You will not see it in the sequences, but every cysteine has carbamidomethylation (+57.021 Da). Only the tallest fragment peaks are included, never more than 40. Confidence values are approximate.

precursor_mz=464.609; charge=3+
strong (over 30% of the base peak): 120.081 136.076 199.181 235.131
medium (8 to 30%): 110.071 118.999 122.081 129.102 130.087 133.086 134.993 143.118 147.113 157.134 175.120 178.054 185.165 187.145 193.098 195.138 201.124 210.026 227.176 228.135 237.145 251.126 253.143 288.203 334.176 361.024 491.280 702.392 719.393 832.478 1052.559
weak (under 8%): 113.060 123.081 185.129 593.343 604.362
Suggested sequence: LLLGYLDISKEK
Posterior probability: 0.99
Close rivals: none close
Calculated mass: 1390.8072 Da
Matched intensity: 40%
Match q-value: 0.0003
Protein's organism: Saccharomyces cerevisiae
Observed mass: 1390.805 Da
Residues the ladder does not order: G4-Y5, S9-E11
Matched peaks:
199.181  a2
136.076  Y immonium
129.102  y1-H2O
719.393  y6
832.478  y7
227.176  b2
1052.559  y9
147.113  y1
334.176  int. LGY
130.087  y1-NH3
491.280  y4
604.362  y5

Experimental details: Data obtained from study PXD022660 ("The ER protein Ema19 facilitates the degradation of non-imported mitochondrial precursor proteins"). The study's record names Chlamydomonas reinhardtii and Saccharomyces cerevisiae. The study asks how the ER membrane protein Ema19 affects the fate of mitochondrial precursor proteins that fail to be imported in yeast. Experimental condition: material: cell lysate; medium: full medium with 2% glucose; extract: GFP-Trap co-immunoprecipitation, on-bead tryptic digest. Proteolysis: trypsin. What were the spectra measured on? Q Exactive HF. Note that fragments of known charge are reported as if singly charged.